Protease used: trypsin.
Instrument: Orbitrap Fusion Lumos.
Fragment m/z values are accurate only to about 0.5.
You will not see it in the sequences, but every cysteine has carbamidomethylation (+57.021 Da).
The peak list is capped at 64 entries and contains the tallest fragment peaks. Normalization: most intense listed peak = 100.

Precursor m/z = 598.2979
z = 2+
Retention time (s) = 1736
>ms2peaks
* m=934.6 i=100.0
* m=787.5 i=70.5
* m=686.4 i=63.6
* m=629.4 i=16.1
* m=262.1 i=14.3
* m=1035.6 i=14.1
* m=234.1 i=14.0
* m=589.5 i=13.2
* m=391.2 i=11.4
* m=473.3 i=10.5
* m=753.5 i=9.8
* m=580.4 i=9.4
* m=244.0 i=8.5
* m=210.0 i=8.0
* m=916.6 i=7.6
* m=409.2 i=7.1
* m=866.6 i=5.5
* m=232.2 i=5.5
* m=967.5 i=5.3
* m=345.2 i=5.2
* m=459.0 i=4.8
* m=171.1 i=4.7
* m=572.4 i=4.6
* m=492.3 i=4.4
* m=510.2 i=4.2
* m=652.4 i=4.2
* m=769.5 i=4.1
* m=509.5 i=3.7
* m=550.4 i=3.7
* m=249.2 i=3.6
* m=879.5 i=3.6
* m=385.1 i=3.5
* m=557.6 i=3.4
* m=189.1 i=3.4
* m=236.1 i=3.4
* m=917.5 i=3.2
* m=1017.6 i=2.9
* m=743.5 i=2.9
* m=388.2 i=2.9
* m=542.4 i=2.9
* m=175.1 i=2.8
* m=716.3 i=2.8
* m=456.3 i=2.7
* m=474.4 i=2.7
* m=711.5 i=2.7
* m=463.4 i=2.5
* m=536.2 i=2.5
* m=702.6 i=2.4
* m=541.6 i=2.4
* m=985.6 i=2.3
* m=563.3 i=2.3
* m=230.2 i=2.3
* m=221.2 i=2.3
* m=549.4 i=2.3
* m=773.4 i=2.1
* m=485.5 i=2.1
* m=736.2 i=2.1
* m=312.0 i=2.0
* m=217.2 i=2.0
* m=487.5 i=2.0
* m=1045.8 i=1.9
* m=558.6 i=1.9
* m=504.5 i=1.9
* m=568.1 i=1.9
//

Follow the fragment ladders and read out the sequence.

The neutral mass of the precursor (m/z 598.2979, 2+) is 1194.581 Da.

Beginning at water plus a proton (19.018), read the y ions from the C-terminus:
y1 175.1: +156.1 = R
y2 232.2: +57.1 = G
y3 345.2: +113.0 = L/I
y4 473.3: +128.1 = K/Q
y5 572.4: +99.1 = V
y6 629.4: +57.0 = G
y7 686.4: +57.0 = G
y8 787.5: +101.1 = T
y9 934.6: +147.1 = F
y10 1035.6: +101.0 = T
Beyond the last y ion, up to the whole peptide (MH+): 160.0 = C(+57.02)

b series, read from the N-terminus, starting from a proton (1.007):
b2 262.1: +261.1 = a gap that may be C(+57.02) + T, or F + N, or M(+15.99) + N (this step gives no order)
b3 409.2: +147.1 = F
b4 510.2: +101.0 = T

The matching sequence is CTFTGGVQIGR, which has a calculated mass of 1194.582 Da. The ladders do not distinguish L from I or K from Q.

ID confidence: 0.99
Matched peaks:
ion	m/z
y9	934.6
y8	787.5
y7	686.4
y6	629.4
b2	262.1
y10	1035.6
a2	234.1
precursor-H2O²⁺	589.5
b3-H2O	391.2
y4	473.3
b2-H2O	244.0
y9-H2O	916.6
b3	409.2
y2	232.2
y3	345.2
y5	572.4
b4-H2O	492.3
b4	510.2
y8-H2O	769.5
y10-H2O	1017.6
y1	175.1
y4-NH3	456.3
y4 13C	474.4